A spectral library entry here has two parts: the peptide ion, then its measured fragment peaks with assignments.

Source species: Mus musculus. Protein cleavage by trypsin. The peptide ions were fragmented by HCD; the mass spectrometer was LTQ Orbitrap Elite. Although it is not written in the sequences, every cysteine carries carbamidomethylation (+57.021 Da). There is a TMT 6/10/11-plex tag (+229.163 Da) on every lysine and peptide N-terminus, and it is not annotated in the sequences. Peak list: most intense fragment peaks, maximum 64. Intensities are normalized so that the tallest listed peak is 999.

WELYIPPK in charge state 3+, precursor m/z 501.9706
120.081 59
136.076 375 immonium Y
175.156 56
178.204 104
178.225 88
181.061 25
188.159 23
228.134 94
230.170 380 whole tag
233.150 44
237.169 174 y2²⁺
285.694 282 y3²⁺
311.479 29
315.259 29
327.202 45
328.207 54
329.205 29
331.252 22
343.254 67
376.276 634 y1
388.256 47 a1
401.279 36
416.249 166 b1
417.241 41
433.297 37
447.312 55
448.317 78
472.322 36
473.329 999 y2
483.312 23
485.743 24
510.299 25
517.298 82 a2
528.336 32
529.331 38
531.332 26
540.164 22
544.288 23
545.292 749 b2
559.330 145
561.405 37
562.401 37
563.408 37
570.381 291 y3
577.352 48
586.411 34
619.362 49
630.380 150 a3
644.417 26
657.392 25
658.376 758 b3
672.410 96
674.476 28
675.355 23
675.481 40
699.407 23
757.445 25
793.445 197 a4
814.471 29
821.443 363 b4
926.676 23
934.522 28 b5
1195.153 24
1323.670 23
Chance of being right: 0.99

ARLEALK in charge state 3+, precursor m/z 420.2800
102.055 132 immonium E
110.071 58
115.087 80
120.081 102
157.134 65
178.204 54
178.223 61
188.160 56
219.151 95
220.151 70 b2-H2O²⁺
221.159 100
222.157 120
229.158 306 b2²⁺
230.170 785 whole tag
242.179 157
243.133 75 int(LE)
255.684 59
271.703 76
273.213 75 a1
285.167 53
301.209 190 b1
318.235 171
336.224 312 y4-H2O²⁺
350.221 373 b4²⁺
371.741 144
376.276 999 y1
385.741 98 b5²⁺
394.746 127
412.288 178
415.287 170
428.285 146
440.282 768 b2-NH3
442.280 68 b6²⁺
451.287 358
489.361 489 y2
515.333 175
525.373 243
542.841 78
543.845 87
551.354 315
551.854 336
553.365 557 b3-NH3
560.398 386 y3
654.414 147
671.431 109 y4-H2O
682.410 561 b4-NH3
689.438 158 y4
699.439 154 b4
725.453 63
726.437 55
742.471 57
744.440 71
747.456 58
753.447 265 b5-NH3
770.470 105 b5
802.521 80 y5
855.564 121
901.567 59
928.554 53
932.567 66
944.574 281
946.567 124
948.595 149
950.587 163
Chance of being right: 0.99

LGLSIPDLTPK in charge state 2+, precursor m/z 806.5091
110.071 37
120.081 28
136.076 37
147.984 133
147.999 88
171.113 32 int(GL)
175.156 36
178.206 145
178.226 49
186.153 42
188.160 59
189.081 28
213.088 135 int(PD)
216.449 31
229.167 37
230.170 999 whole tag
232.064 29
248.181 63
256.756 29
289.975 31
301.247 29
315.259 195 a1
316.205 64
317.204 42
318.213 46
319.211 36
323.110 31
326.174 44 int(IPD)
331.195 28
343.253 232 b1
371.172 30
376.276 235 y1
400.275 282 b2
401.395 28
472.332 32
473.330 998 y2
485.365 167 a3
505.408 33
511.341 33
513.361 376 b3
556.405 34
570.382 32
572.399 147 a4
574.379 94 y3
582.383 175 b4-H2O
599.383 33
600.392 724 b4
643.435 76
667.481 50
685.482 193 a5
687.459 89 y4
695.460 74 b5-H2O
701.024 36
713.478 225 b5
802.479 39
838.857 28
899.542 225 y6
925.557 252 b7
963.109 30
1038.642 42 b8
1090.351 35
1139.277 35
1139.698 31 b9
1256.913 30
Chance of being right: 0.99

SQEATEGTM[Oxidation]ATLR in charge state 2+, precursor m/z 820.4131
116.071 50
158.093 112 y1-NH3
173.149 114
175.119 404 y1
178.200 283
178.220 999
230.171 496 whole tag
231.098 141
239.198 103
275.117 122
289.207 182 a1
317.202 199 b1
345.663 112
350.988 124
359.170 117
362.464 106
365.275 128
397.929 113
445.259 179 b2
451.587 116
460.281 170 y4
517.312 415
543.324 149 y5-CH4SO
546.314 182 a3
560.172 114
574.306 288 b3
645.341 187 b4
701.396 238 y7-CH4SO
728.374 113 b5-H2O
746.394 203 b5
766.698 116
788.412 980 precursor-CH4SO²⁺
817.713 116
847.425 129
875.432 245 b6
932.445 138 b7
967.350 142
1002.506 174
1005.471 141
1093.394 109
1104.060 117
1114.647 130
1241.601 120
1292.870 114
1346.664 152
1359.640 122
1418.685 323
1420.719 203
1421.678 187
1547.805 116
Chance of being right: 0.99

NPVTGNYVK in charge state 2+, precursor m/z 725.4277
104.201 20
108.598 22
110.071 75
136.075 61 immonium Y
169.134 95
172.827 29
173.150 94
176.159 61
178.217 749
181.297 32
188.159 74
197.053 39
230.170 999 whole tag
248.181 186
277.527 54
316.216 235 a1
326.457 48
344.212 533 b1
376.276 405 y1
441.267 172 b2
446.568 56
448.112 56
462.232 56
475.344 163 y2
481.166 58
494.444 59
512.335 88 a3
540.332 103 b3
561.863 55
720.775 80
765.732 57
767.836 59
801.188 58
809.476 120 y5
812.452 104 b6
910.527 163 y6
997.193 58
1087.318 56
1106.641 181 y8
1141.702 59
1292.733 92
1404.910 59
1424.888 55
Chance of being right: 0.99